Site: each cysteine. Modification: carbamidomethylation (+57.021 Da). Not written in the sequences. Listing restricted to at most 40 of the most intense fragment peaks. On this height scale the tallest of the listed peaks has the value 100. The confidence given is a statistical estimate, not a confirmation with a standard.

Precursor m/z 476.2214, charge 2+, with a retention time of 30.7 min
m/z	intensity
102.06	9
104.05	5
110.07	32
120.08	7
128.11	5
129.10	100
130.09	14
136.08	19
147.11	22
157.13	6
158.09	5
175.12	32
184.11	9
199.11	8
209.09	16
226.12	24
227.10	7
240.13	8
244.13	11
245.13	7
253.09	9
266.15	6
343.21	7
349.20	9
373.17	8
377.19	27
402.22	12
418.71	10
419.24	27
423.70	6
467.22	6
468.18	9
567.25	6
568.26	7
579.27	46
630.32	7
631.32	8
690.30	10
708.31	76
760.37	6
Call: DKECPFR
Probability: 99%
Elemental formula: C40H62N12O13S
Theoretical neutral mass: 950.4280 Da
Precursor mass error: +0.3 ppm
Protein's organism: Bombyx mori
Measured neutral mass: 950.428 Da
Identified fragments:
175.12 → y1
419.24 → y3
579.27 → y4
708.31 → y5
418.71 → y6^2
244.13 → b2
373.17 → b3
158.09 → y1-NH3
402.22 → y3-NH3
690.30 → y5-H2O
226.12 → b2-H2O
227.10 → b2-NH3
467.22 → precursor-H2O^2
245.13 → internal PF
102.06 → immonium E
120.08 → immonium F
Another precursor seems to contribute: DHSGAVPEGTEPAR, charge 3, m/z 474.89; its peaks: b2 253.09, y3 343.21, b5 468.18, b6 567.25, y6 630.32

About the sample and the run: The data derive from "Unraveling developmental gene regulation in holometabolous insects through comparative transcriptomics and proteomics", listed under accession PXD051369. The sample originates from Bombyx mori. Experimental condition: material: whole animal; time: egg, freshly laid (white); stage: egg. The proteins underwent trypsin digestion. Fragmentation: HCD; instrument: Orbitrap Exploris 480.